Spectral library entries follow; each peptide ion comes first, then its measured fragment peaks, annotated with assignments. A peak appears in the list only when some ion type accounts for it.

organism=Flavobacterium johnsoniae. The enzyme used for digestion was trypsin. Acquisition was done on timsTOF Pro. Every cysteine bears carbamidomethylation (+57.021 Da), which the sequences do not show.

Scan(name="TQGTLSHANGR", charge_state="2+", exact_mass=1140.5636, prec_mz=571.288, peak_mz=[230.116,417.223,428.224,456.737,501.273,554.287,562.782,641.316,754.398,855.444,912.472], ab=[89,311,98,311,107,137,39,376,233,103,1000], assignment=["b2","y4","y8 2+","y9 2+","b5","y5","parent-NH3 2+","y6","y7","y8","y9"])
Conf.: 99%

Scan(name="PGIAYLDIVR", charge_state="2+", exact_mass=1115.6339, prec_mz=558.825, peak_mz=[268.164,387.267,501.791,549.815,597.333,615.381,730.379,778.442,849.484,962.567,1019.579], ab=[192,96,42,50,39,314,114,322,1000,296,582], assignment=["b3","y3","y9-NH3 2+","parent-H2O 2+","b6-H2O","y5","b7","y6","y7","y8","y9"])
Conf.: 99%

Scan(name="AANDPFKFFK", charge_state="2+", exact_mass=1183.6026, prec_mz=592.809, peak_mz=[294.181,407.233,441.249,464.753,520.293,569.351,667.366,716.418,727.354,744.369,813.466,873.412,891.438,928.488,1025.513,1038.492,1042.547,1113.589,1184.610], ab=[22,34,151,15,28,83,46,45,21,67,342,20,119,94,80,20,210,214,1000], assignment=["y2","y6 2+","y3","y7 2+","internal PFKF","y4","internal PFKFF","y5","b7-NH3","b7","y6","b8-H2O","b8","y7","y8-NH3","b9","y8","y9","parent"])
Conf.: 99%